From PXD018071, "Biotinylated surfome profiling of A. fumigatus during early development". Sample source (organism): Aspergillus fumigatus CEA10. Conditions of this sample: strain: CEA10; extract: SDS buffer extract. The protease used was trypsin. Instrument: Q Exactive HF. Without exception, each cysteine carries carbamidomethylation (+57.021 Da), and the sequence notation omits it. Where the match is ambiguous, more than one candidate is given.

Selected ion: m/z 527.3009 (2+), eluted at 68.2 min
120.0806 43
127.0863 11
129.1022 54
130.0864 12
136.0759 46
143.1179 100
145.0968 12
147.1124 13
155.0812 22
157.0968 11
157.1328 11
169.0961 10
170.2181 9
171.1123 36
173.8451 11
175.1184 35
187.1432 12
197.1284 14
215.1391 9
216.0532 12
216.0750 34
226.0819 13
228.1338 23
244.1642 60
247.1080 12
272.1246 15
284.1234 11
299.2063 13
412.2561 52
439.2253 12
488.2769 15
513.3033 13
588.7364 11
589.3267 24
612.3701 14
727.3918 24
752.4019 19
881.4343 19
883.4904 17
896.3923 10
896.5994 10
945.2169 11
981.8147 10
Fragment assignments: 147.1124 is y(1); 244.1642 is y(2); 412.2561 is y(4); 513.3033 is y(5); 612.3701 is y(6); 727.3918 is y(7); 883.4904 is y(9); 171.1123 is b(2); 228.1338 is b(3); 129.1022 is y(1)-H2O; 130.0864 is y(1)-NH3; 143.1179 is a(2); 272.1246 is internal-GVD
Possible sequences:
  AVGVDVTPAPK (high, 99%)
Molecular formula: C47H80N12O15
Bond coverage: 8 of 10